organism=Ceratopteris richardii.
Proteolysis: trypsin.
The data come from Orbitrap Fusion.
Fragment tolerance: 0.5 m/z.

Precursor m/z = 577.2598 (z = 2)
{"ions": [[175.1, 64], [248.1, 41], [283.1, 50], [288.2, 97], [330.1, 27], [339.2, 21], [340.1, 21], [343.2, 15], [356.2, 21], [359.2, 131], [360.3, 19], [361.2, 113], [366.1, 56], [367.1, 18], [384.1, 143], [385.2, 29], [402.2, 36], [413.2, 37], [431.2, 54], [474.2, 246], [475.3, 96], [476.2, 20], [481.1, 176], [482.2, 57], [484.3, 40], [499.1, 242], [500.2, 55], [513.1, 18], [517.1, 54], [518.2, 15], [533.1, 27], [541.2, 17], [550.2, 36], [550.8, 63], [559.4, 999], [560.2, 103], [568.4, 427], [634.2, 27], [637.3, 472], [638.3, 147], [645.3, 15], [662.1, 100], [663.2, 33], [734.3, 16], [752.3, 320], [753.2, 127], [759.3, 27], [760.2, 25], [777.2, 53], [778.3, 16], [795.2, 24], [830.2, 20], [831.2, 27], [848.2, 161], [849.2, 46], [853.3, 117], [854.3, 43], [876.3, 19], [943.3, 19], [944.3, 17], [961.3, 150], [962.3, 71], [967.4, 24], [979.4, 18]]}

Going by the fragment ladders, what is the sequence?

Neutral mass 1152.505 Da (precursor m/z 577.2598, 2+).

y series | from C-terminus | start H2O + H+ (19.018):
y1 175.1: +156.1 = R
y2 288.2: +113.1 = L/I
y3 359.2: +71.0 = A
y4 474.2: +115.0 = D
y5 637.3: +163.1 = Y
y6 752.3: +115.0 = D
y7 853.3: +101.0 = T
y8 967.4: +114.1 = N
Mass difference, last y ion to MH+: 186.1 = maybe W, or A + D, or E + G, or S + V; order not shown

Series: b; read from: N-terminus; start: a proton (1.007):
b? 402.2: +401.2 = an unread stretch
b? 517.1: +114.9 = D
b? 795.2: +278.1 = maybe D + Y, or F + M, or M + M(+15.99); order not shown
b? 979.4: +184.2 = maybe A + L/I, or P + S; order not shown
Whole peptide (MH+, less water) minus the last b ion: 156.1 = R

From these steps alone: [186.1 Da]NTDYDALR. I and L are not distinguished.

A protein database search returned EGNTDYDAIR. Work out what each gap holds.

186.1 = EG (calculated 186.064)
Peptide mass: 1152.505 Da (calculated).

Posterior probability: 0.99
Peak labels: {"y1": 175.1, "y2": 288.2, "y3": 359.2, "y4": 474.2, "y5": 637.3, "y6": 752.3, "y7": 853.3, "y8": 967.4, "y8^2+": 484.3, "b4": 402.2, "b5": 517.1, "b7": 795.2, "b9": 979.4, "y6-18": 734.3, "b3-18": 283.1, "b4-18": 384.1, "b5-18": 499.1, "b6-18": 662.1, "b7-18": 777.2, "b8-18": 848.2, "b9-18": 961.3, "prec-18^2+": 568.4, "y3 isotope": 360.3, "b4-18 isotope": 385.2, "y4 isotope": 475.3, "b5 isotope": 518.2, "y5 isotope": 638.3, "y6 isotope": 753.2, "y7 isotope": 854.3}